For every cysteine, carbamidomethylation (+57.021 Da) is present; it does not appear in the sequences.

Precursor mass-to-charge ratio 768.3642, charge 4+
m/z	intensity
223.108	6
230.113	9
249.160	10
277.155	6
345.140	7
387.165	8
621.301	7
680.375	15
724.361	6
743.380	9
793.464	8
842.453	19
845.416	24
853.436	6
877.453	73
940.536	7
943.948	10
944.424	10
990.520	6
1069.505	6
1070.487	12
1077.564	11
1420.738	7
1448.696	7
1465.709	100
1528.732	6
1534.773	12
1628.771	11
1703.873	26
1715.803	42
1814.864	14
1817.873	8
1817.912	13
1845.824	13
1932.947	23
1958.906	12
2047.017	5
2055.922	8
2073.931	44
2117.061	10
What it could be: {"YLENSSYVNWVSYPGLESHPYHETAK": 0.90}
Modifications: none; Calculated mass: 3069.4145 Da; Share of listed intensity explained: 37%; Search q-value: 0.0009; Organism: Verticillium dahliae; Neutral mass: 3069.428 Da; Stretches of unproven order: Y1-L2, E3-N9, P14-E17, S18-H19, P20-K26
Labelled peaks:
m/z 1465.709: y13
m/z 1715.803: y15
m/z 845.416: y7
m/z 1814.864: y16
m/z 1070.487: b9
m/z 1628.771: y14
m/z 249.160: a2
m/z 621.301: PGLESH internal
m/z 277.155: b2
m/z 1069.505: y9

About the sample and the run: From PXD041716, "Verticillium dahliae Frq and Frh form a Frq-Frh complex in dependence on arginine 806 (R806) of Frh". The material is from Verticillium dahliae JR2. Experimental condition: strain: JR2; material: mycelium; medium: simulated xylem medium; time: 2 days; extract: GFP pull-down eluate. The proteins underwent trypsin digestion. The instrument in this experiment was Q Exactive HF. These are deconvoluted peaks, so an ion of higher charge, the precursor included, can appear at its 1+ m/z.